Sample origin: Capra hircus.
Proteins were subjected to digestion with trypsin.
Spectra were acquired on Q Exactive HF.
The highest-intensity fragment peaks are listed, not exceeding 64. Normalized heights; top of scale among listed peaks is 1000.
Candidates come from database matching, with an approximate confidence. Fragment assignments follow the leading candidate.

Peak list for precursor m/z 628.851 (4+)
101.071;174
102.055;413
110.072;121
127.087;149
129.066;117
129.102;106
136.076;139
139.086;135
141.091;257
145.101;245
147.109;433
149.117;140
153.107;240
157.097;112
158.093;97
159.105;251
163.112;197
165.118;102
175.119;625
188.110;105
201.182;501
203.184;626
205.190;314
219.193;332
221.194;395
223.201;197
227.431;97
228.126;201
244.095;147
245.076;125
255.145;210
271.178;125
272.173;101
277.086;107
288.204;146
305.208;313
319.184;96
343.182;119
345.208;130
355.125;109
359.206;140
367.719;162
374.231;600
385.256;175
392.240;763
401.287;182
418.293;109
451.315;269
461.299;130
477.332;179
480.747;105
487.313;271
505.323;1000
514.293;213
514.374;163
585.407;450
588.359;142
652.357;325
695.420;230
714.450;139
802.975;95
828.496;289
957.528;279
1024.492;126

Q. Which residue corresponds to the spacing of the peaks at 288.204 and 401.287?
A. Gap: 113.083 | Match: leucine or isoleucine (L/I) | Residue mass: 113.084

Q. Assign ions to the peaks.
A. 175.119 y1 | 288.204 y2 | 401.287 y3 | 514.374 y4 | 585.407 y5 | 714.450 y6 | 828.496 y7 | 957.528 y8 | 695.420 y9++ | 392.240 b1 | 505.323 b2 | 652.357 b3 | 1024.492 b6 | 158.093 y1-NH3 | 271.178 y2-NH3 | 487.313 b2-H2O | 477.332 a2 | 101.071 immonium Q | 102.055 immonium E

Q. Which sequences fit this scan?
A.
#1 (itraq8)-SLM(ox)EQDVK(itraq8)ENEALLLR (99%)